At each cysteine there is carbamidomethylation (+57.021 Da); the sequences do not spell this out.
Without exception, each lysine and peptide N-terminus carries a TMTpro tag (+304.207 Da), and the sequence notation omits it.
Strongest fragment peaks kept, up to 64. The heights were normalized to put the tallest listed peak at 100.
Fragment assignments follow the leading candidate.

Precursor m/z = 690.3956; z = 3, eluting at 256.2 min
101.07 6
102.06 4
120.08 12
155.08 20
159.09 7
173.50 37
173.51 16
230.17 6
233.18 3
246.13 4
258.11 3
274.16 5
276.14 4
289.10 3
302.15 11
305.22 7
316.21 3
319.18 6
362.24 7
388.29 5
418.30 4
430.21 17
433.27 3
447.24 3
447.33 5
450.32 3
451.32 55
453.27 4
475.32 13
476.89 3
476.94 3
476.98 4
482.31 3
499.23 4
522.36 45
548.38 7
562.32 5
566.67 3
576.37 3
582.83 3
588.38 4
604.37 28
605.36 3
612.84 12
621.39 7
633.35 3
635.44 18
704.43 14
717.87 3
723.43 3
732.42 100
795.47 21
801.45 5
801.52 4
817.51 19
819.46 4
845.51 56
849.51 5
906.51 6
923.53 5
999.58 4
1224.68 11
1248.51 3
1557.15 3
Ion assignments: y1 451.32, y2 522.36, y3 635.44, y4 795.47, y5 923.53, y8 1224.68, y8^2 612.84, b1 362.24, b2 475.32, b3 604.37, b4 732.42, b5 845.51, b7 999.58, y5-NH3 906.51, a2 447.33, a3 576.37, a4 704.43, a5 817.51, PG internal 155.08, EQ internal 258.11, FQ internal 276.14, QC internal 289.10, PGF internal 302.15, PGFQ internal 430.21, immonium Q 101.07, immonium E 102.06, immonium F 120.08, whole tag 305.22
ID: GLEQIPGFQCLAK
P(correct): 99%
Formula: C81[13C]14H155N19[15N]4O25S | Error: +0.6 ppm | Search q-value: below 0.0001 | Residues the ladder does not order: P6-G7

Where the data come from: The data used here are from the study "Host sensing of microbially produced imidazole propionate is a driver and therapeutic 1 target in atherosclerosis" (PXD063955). Source organism: Mus musculus. Digestion was done with trypsin. Note that the data were acquired on Orbitrap Fusion with HCD fragmentation.